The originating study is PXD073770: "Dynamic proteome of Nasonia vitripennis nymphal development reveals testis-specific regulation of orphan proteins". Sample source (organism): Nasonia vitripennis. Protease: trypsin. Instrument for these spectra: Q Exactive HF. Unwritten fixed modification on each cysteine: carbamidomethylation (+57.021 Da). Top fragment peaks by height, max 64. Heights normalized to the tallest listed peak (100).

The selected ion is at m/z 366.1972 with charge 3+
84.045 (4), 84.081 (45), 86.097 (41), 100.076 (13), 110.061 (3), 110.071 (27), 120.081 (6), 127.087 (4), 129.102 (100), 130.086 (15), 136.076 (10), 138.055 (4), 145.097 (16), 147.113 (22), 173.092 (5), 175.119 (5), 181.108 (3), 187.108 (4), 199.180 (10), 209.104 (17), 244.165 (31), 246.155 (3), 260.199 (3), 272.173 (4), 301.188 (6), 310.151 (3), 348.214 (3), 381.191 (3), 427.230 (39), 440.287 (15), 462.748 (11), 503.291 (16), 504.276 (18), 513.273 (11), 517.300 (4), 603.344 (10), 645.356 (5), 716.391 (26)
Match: ATAHAQEQLK - 99%
Modified residues: none
Chemical formula: C46H77N15O16
Calculated monoisotopic mass: 1095.5673 Da
Error: +2.3 ppm
Share of listed intensity explained: 71%
Backbone bonds with an ion: 8 of 9
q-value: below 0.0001
Species: Nasonia vitripennis
Observed mass: 1095.570 Da
Residues the ladder does not order: E7-Q8
Annotation:
imm E-18	84.045
imm K-17	84.081
imm L/I	86.097
imm H	110.071
y1-18	129.102
y1-17	130.086
a2	145.097
y1	147.113
b2	173.092
AH-28 internal	181.108
AH internal	209.104
y2	260.199
TAH internal	310.151
b4	381.191
y7^2	427.230
y8^2	462.748
y9^2	513.273
y4	517.300
y5	645.356
y6	716.391